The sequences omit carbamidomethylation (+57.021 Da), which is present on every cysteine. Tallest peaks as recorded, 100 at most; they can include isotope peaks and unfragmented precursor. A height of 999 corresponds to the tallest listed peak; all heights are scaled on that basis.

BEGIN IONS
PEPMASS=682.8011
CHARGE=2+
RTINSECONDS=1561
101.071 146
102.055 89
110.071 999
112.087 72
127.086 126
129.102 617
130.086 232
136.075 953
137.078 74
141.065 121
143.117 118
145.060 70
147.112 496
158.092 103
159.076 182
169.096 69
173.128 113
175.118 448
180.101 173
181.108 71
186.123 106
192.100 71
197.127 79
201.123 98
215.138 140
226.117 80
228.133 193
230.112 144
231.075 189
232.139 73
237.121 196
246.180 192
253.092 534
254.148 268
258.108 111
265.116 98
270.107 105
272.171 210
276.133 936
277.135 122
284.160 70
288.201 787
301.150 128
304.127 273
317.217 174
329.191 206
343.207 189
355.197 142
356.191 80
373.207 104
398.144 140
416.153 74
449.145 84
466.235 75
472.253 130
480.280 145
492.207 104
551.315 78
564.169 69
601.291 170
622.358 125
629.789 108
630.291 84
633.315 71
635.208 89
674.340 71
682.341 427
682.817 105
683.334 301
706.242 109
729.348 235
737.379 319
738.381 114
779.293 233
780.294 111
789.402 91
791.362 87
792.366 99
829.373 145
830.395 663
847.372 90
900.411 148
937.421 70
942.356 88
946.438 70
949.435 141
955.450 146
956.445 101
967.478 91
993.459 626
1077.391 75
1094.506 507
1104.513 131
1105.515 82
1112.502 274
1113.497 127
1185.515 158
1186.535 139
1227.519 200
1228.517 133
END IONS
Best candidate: HDYCGVTEDLR, 0.65; else HDYCGVTEDIR, 0.35
Measured neutral mass: 1363.588 Da
Annotation (best match): 110.071: immonium H, 136.075: immonium Y, 288.201: y2+, 253.092: b2+, 175.118: y1+, 1112.502: y9+, 1227.519: y10+, 949.435: y8+, 398.144: b3-H2O+, 1228.517: y10+ isotope, 1113.497: y9+ isotope, 158.092: y1-NH3+, 789.402: y7+, 102.055: immonium E, 1077.391: b9+, 416.153: b3+, 137.078: immonium Y isotope, 112.087: immonium R-NH3, 633.315: y5+
Probably mixed in: ASLTYTQEEAPR/2 at m/z 683.34, with 159.076: b2+, 272.171: y2+, 343.207: y3+, 373.207: b4+, 601.291: y5+, 729.348: y6+, 830.395: y7+, 993.459: y8+, 1094.506: y9+

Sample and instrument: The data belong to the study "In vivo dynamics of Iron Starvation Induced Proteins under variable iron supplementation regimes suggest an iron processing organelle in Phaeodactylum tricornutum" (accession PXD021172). In terms of species, the sample is from Phaeodactylum tricornutum. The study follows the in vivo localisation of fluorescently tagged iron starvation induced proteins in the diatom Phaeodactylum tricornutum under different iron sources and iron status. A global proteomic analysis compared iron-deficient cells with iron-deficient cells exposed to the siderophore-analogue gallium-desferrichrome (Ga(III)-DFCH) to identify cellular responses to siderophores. The sample: material: cells. The proteins had been digested by trypsin. Analysis was carried out on Q Exactive Plus.